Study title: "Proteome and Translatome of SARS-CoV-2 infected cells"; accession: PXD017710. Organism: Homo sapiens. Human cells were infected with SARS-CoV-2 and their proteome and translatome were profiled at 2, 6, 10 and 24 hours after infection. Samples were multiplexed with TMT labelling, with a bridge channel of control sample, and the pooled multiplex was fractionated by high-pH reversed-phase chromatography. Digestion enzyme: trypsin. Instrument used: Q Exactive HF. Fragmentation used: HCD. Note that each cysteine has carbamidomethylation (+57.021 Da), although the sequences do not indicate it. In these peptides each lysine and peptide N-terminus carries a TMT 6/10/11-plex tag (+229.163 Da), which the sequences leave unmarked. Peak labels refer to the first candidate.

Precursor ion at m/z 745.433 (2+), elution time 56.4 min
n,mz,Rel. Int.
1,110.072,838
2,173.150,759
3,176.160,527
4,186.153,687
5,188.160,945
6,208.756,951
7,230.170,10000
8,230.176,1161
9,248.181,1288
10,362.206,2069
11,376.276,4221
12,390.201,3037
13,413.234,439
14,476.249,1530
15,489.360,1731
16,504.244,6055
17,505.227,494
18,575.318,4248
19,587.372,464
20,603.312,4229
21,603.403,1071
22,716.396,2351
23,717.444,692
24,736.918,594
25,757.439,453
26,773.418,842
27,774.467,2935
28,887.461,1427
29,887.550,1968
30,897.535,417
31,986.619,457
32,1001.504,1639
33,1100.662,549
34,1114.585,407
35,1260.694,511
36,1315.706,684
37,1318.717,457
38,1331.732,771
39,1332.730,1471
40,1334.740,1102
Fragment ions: 376.276 (y1 +K), 489.360 (y2 +L), 603.403 (y3 +N), 717.444 (y4 +N), 774.467 (y5 +G), 887.550 (y6 +L), 986.619 (y7 +V), 1100.662 (y8 +N), 390.201 (b1 +C), 504.244 (b2 +N), 603.312 (b3 +V), 716.396 (b4 +L), 773.418 (b5 +G), 887.461 (b6 +N), 1001.504 (b7 +N), 1114.585 (b8 +L), 757.439 (y5-NH3), 362.206 (a1), 476.249 (a2), 575.318 (a3), 736.918 (p-NH3(2+)), 230.170 (cleaved tag)
Best hit: CNVLGNNLK, 99%
Intensity explained: 79%
Protein match: Dystonin (DST, Q03001)
Precursor neutral mass: 1488.851 Da
Order not fixed by the main ion series: none